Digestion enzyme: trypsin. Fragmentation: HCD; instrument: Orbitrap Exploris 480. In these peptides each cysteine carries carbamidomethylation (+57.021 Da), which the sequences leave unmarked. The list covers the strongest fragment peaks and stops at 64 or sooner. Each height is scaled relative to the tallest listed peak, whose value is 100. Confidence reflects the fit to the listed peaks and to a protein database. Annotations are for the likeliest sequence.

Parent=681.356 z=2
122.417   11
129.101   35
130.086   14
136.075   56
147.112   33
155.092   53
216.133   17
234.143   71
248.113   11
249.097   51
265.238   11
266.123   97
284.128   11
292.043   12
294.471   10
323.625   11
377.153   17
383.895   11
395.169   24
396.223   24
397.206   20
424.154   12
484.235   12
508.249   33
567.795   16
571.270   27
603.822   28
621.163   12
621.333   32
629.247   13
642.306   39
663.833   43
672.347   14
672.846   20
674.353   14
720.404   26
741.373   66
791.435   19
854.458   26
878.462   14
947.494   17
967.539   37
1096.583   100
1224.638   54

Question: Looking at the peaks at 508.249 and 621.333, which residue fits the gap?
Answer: The residue mass of leucine or isoleucine (L/I) is 113.084, which matches the gap of 113.084.

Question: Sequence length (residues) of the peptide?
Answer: Number of residues: 12.

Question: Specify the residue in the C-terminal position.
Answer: Lysine (K)

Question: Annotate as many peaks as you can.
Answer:
147.11,y1 +K
234.14,y2 +S
397.21,y3 +Y
484.24,y4 +S
571.27,y5 +S
642.31,y6 +A
741.37,y7 +V
854.46,y8 +I
967.54,y9 +L
1096.58,y10 +E
1224.64,y11 +Q
266.12,b2 +HQ
395.17,b3 +E
508.25,b4 +L
621.33,b5 +I
720.40,b6 +V
791.44,b7 +A
396.22,b7 2+
878.46,b8 +S
129.10,y1-H2O
130.09,y1-NH3
216.13,y2-H2O
603.82,y11-H2O 2+
248.11,b2-H2O
249.10,b2-NH3
377.15,b3-H2O
947.49,b9-H2O
672.35,p-H2O 2+
672.85,p-NH3 2+
136.08,imm(Y)

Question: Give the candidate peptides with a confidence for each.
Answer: HQELIVASSYSK
Confidence: 99%